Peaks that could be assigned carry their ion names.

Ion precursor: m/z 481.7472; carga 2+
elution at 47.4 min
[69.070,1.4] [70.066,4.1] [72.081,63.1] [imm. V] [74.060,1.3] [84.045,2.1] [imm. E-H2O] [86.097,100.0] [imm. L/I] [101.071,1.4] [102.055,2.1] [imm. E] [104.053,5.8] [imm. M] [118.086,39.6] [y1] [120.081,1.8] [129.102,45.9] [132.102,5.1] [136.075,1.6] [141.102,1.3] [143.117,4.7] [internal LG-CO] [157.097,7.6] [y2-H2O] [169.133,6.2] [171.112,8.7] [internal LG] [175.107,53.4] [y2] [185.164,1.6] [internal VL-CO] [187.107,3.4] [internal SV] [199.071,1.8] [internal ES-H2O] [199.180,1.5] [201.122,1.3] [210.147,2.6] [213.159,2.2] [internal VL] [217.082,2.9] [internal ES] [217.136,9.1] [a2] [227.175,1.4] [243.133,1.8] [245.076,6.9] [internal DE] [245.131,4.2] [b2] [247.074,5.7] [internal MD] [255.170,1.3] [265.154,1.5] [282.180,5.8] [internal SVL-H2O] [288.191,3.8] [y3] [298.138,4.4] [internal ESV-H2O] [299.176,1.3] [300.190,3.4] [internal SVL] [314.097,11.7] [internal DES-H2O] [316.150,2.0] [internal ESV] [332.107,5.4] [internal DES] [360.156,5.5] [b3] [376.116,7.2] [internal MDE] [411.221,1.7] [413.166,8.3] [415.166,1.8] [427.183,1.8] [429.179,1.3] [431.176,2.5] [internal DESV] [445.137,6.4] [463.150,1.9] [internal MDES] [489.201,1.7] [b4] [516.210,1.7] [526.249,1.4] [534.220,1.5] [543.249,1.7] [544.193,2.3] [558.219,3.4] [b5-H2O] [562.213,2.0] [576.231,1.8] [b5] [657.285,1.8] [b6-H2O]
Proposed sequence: IMDESVLGV
Estimated confidence: very strong
Modified residues: none | Chemical formula: C41H71N9O15S | Calculated monoisotopic mass: 961.4790 Da | Mass error: +0.8 ppm | Explained intensity: 77% | Bond coverage: 7 of 8 | Species: Homo sapiens | Observed mass: 961.480 Da | Order not shown by the fragments: I1-M2

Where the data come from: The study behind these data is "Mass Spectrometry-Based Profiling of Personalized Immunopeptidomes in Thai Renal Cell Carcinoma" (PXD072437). The specimen is from Homo sapiens. Tissue pulverised and lysed; HLA class I complexes immunopurified with W6/32 antibody on Protein G; peptides eluted in 10% acetic acid; offline RP-HPLC into 11 pooled fractions; nano LC-MS/MS on Q Exactive, label-free. The sample: material: kidney tumour tissue; clinical group: renal cell carcinoma; extract: HLA class I immunopeptides (W6/32 immunoprecipitation); fraction: 4. No protease digestion was performed before the peptides were measured. Spectra from Q Exactive HF.